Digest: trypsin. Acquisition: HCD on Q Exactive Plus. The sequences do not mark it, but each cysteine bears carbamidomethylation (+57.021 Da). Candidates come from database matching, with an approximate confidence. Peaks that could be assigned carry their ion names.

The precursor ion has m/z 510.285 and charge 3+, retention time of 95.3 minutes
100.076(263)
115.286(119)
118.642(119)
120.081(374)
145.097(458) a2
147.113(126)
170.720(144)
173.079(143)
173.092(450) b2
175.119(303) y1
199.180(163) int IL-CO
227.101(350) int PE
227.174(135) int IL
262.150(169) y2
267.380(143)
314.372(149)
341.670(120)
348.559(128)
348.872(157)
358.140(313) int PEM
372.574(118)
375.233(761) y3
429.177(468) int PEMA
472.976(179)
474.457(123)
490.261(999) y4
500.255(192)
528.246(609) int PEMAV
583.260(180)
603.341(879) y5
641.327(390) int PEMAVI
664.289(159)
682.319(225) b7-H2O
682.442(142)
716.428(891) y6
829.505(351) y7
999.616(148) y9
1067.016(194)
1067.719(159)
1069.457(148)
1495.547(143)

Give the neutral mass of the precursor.
1527.833 Da, obtained as 3 × (m/z − 1.00728).

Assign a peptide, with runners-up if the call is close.
- ATPEMAVILLDISR (prob. 99%)

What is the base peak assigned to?
Ion: y4. m/z: 490.261. Corresponds to the last 4 residues (DISR), charge 1+.

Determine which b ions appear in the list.
b2.

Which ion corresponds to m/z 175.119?
m/z 175.119 is y1: the last residue (R), charge 1+.